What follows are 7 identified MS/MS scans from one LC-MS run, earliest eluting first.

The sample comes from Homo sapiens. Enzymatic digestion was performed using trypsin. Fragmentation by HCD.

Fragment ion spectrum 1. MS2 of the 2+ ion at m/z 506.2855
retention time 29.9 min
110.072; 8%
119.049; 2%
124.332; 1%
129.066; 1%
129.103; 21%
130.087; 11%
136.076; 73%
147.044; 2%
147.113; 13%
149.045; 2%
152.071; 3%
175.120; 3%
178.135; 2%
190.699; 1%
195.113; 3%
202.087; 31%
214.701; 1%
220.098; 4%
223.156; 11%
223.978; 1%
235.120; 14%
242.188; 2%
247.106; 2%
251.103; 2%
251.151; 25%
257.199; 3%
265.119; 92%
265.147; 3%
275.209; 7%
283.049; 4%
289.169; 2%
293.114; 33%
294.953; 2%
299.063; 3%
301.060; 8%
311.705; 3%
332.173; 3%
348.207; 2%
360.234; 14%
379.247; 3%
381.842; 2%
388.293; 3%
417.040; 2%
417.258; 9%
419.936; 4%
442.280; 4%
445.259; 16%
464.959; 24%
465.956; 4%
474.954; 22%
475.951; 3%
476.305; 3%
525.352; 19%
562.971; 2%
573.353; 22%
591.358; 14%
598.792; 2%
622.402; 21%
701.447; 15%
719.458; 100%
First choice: YEPPHIKK, confident
Calculated mass: 1010.5549 Da
From protein: Structural maintenance of chromosomes protein 1A (SMC1A, Q14683)
Organism: Homo sapiens
Interpreted peaks:
147.113  y1
275.209  y2
388.293  y3
525.352  y4
622.402  y5
311.705  y5²⁺
719.458  y6
360.234  y6²⁺
293.114  b2
129.103  y1-H2O
130.087  y1-NH3
257.199  y2-H2O
265.119  a2
195.113  internal PP
223.156  internal HI-CO
235.120  internal PH
242.188  internal IK
251.151  internal HI
332.173  internal PPH
348.207  internal PHI
379.247  internal HIK
445.259  internal PPHI
573.353  internal PPHIK
110.072  imm. H
136.076  imm. Y

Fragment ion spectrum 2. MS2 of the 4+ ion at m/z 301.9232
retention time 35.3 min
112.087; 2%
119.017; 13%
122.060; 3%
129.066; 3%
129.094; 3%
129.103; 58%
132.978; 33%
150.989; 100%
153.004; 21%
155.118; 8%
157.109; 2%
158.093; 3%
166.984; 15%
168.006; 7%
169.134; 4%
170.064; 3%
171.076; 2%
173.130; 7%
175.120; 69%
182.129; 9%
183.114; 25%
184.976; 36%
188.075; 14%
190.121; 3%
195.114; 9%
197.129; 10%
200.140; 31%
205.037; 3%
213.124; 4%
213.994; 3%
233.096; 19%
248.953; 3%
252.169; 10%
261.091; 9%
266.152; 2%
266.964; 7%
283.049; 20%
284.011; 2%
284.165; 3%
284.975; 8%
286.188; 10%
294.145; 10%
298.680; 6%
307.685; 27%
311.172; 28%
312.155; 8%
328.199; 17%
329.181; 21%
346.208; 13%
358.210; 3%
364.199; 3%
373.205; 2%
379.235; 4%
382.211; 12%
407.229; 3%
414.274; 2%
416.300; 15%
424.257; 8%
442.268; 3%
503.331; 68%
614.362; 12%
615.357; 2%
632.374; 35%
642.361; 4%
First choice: KAEIMESIKR, confident
Calculated mass: 1203.6645 Da
From protein: Structural maintenance of chromosomes protein 1A (SMC1A, Q14683)
Organism: Homo sapiens
Interpreted peaks:
175.120  y1
416.300  y3
503.331  y4
252.169  y4²⁺
632.374  y5
382.211  y6²⁺
200.140  b2
329.181  b3
442.268  b4
157.109  y1-H2O
158.093  y1-NH3
286.188  y2-NH3
614.362  y5-H2O
307.685  y5-H2O²⁺
373.205  y6-H2O²⁺
182.129  b2-H2O
183.114  b2-NH3
311.172  b3-H2O
312.155  b3-NH3
424.257  b4-H2O
213.124  b4-NH3²⁺
414.274  a4
233.096  internal ME-CO
261.091  internal ME
112.087  imm. R-NH3

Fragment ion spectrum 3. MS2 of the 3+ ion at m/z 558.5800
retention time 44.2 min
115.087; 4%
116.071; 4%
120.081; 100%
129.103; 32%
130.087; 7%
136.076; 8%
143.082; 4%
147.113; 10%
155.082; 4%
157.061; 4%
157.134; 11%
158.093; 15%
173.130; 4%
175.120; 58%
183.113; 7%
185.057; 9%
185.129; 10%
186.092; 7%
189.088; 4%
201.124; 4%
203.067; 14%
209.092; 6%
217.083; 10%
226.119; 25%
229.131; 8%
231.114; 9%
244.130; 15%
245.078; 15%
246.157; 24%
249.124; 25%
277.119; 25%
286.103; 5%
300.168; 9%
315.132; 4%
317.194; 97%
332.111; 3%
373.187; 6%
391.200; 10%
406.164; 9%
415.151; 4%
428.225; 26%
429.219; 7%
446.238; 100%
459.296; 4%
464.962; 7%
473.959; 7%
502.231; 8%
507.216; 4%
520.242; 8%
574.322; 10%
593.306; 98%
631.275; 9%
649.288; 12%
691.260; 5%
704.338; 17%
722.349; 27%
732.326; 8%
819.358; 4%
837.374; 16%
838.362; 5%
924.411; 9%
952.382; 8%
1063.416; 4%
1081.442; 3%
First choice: DKFQ(+0.98)ETSDEFEAAR, confident
Calculated mass: 1672.7217 Da
From protein: Structural maintenance of chromosomes protein 1A (SMC1A, Q14683)
Organism: Homo sapiens
Interpreted peaks:
175.120  y1
246.157  y2
317.194  y3
446.238  y4
593.306  y5
722.349  y6
924.411  y8
244.130  b2
391.200  b3
520.242  b4
649.288  b5
837.374  b7
1081.442  b9
158.093  y1-NH3
229.131  y2-NH3
300.168  y3-NH3
428.225  y4-H2O
704.338  y6-H2O
226.119  b2-H2O
373.187  b3-H2O
502.231  b4-H2O
631.275  b5-H2O
732.326  b6-H2O
819.358  b7-H2O
1063.416  b9-H2O
115.087  internal AA-CO
143.082  internal AA
185.057  internal SD-H2O
189.088  internal TS
203.067  internal SD
217.083  internal DE-CO
245.078  internal DE
249.124  internal FQ(+0.98)-CO
277.119  internal FQ(+0.98)
332.111  internal SDE
406.164  internal FQ(+0.98)E
120.081  imm. F

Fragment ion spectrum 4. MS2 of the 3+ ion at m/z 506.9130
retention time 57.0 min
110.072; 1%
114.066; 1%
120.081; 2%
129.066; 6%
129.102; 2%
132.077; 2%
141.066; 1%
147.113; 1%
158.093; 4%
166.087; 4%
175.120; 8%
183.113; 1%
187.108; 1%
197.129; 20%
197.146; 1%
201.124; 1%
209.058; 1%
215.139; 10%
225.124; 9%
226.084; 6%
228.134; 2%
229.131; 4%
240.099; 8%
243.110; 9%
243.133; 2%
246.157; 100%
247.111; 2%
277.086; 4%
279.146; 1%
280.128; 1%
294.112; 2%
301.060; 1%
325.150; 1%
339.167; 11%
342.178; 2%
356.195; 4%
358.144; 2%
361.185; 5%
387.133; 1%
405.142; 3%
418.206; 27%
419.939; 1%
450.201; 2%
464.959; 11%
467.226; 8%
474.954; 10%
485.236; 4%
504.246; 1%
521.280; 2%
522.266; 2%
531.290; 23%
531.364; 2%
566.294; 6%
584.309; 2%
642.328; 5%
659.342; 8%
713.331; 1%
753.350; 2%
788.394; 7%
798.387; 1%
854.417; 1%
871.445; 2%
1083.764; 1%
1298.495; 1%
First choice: ELNQVM(+15.99)EQLGDAR, confident
Calculated mass: 1517.7144 Da
From protein: Structural maintenance of chromosomes protein 1A (SMC1A, Q14683)
Organism: Homo sapiens
Interpreted peaks:
175.120  y1
246.157  y2
361.185  y3
418.206  y4
531.290  y5
659.342  y6
788.394  y7
243.133  b2
485.236  b4
584.309  b5
158.093  y1-NH3
229.131  y2-NH3
642.328  y6-NH3
225.124  b2-H2O
339.167  b3-H2O
467.226  b4-H2O
566.294  b5-H2O
713.331  b6-H2O
215.139  a2
228.134  internal LN
243.110  internal NQ
247.111  internal VM(+15.99)
277.086  internal M(+15.99)E
342.178  internal NQV
356.195  internal LNQ
387.133  internal M(+15.99)EQ-H2O
405.142  internal M(+15.99)EQ

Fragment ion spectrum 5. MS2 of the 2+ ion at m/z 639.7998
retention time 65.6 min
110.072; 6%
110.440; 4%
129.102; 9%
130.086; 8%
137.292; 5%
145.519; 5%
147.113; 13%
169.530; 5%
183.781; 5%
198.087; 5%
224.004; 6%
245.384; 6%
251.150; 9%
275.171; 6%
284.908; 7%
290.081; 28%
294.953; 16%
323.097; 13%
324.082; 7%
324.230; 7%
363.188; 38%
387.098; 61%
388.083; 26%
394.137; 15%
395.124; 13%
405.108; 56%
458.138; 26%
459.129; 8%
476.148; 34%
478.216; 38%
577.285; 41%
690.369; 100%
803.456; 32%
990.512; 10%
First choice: (+43.01)-N(+0.98)MDAIIVDSEK, confident
Calculated mass: 1277.5809 Da
From protein: Structural maintenance of chromosomes protein 1A (SMC1A, Q14683)
Organism: Homo sapiens
Interpreted peaks:
147.113  y1
363.188  y3
478.216  y4
577.285  y5
690.369  y6
803.456  y7
290.081  b2
405.108  b3
476.148  b4
129.102  y1-H2O
130.086  y1-NH3
387.098  b3-H2O
388.083  b3-NH3
458.138  b4-H2O

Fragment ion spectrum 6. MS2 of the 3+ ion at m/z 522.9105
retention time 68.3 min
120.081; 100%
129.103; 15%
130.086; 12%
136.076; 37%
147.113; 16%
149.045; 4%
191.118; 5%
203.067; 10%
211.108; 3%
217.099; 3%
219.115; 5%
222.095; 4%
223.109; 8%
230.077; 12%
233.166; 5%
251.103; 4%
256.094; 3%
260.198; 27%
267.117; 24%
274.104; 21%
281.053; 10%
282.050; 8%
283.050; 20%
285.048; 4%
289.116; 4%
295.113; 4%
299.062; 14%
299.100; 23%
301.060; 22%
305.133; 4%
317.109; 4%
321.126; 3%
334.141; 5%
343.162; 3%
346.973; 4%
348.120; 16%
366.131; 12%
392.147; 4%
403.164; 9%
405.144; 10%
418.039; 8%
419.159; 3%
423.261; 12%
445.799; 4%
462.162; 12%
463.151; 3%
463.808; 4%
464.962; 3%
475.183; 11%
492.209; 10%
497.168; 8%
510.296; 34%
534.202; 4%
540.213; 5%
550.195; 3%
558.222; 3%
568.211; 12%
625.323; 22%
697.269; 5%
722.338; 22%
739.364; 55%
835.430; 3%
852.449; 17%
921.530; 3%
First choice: MYSDAFLNDSYLK, confident
Calculated mass: 1565.7072 Da
Interpreted peaks:
147.113  y1
260.198  y2
423.261  y3
510.296  y4
625.323  y5
739.364  y6
852.449  y7
295.113  b2
497.168  b4
568.211  b5
129.103  y1-H2O
130.086  y1-NH3
722.338  y6-NH3
835.430  y7-NH3
550.195  b5-H2O
697.269  b6-H2O
267.117  a2
540.213  a5
191.118  internal AF-CO
203.067  internal SD
219.115  internal AF
223.109  internal YS-CO
230.077  internal ND
251.103  internal YS
256.094  internal SDA-H2O
274.104  internal SDA
299.100  internal NDS-H2O
317.109  internal NDS
334.141  internal DAF
343.162  internal LND
348.120  internal YSD-H2O
366.131  internal YSD
120.081  imm. F
136.076  imm. Y

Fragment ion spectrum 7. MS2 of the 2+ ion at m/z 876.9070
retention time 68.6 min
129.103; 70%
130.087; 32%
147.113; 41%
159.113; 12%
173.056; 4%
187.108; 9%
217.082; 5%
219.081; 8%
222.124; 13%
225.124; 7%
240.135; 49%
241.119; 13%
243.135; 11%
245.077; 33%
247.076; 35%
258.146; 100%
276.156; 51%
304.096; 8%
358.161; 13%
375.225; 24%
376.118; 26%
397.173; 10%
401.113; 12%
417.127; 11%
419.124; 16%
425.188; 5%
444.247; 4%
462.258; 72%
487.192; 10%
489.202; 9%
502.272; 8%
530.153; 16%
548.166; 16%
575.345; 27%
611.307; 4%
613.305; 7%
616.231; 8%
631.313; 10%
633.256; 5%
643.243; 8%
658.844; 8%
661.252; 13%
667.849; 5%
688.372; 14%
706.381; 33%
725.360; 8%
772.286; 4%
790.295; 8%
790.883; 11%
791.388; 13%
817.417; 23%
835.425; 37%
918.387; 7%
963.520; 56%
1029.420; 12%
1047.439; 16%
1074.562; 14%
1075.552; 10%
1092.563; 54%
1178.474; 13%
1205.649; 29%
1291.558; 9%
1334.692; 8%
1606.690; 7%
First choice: GDMDELEKEMLSVEK, confident
Calculated mass: 1751.7958 Da
From protein: Structural maintenance of chromosomes protein 1A (SMC1A, Q14683)
Organism: Homo sapiens
Interpreted peaks:
147.113  y1
276.156  y2
375.225  y3
462.258  y4
575.345  y5
706.381  y6
835.425  y7
963.520  y8
1092.563  y9
1205.649  y10
1334.692  y11
667.849  y11²⁺
725.360  y12²⁺
790.883  y13²⁺
173.056  b2
304.096  b3
419.124  b4
548.166  b5
661.252  b6
790.295  b7
918.387  b8
1047.439  b9
1178.474  b10
1291.558  b11
1606.690  b14
129.103  y1-H2O
130.087  y1-NH3
258.146  y2-H2O
444.247  y4-H2O
688.372  y6-H2O
817.417  y7-H2O
1074.562  y9-H2O
658.844  y11-H2O²⁺
401.113  b4-H2O
530.153  b5-H2O
643.243  b6-H2O
772.286  b7-H2O
1029.420  b9-H2O
633.256  a6
159.113  internal SV-CO
187.108  internal SV
217.082  internal DE-CO
219.081  internal DM-CO
225.124  internal EL-H2O
243.135  internal EL
245.077  internal DE
247.076  internal DM
358.161  internal DEL
376.118  internal MDE
489.202  internal MDEL
502.272  internal KEML
791.388  y13²⁺+i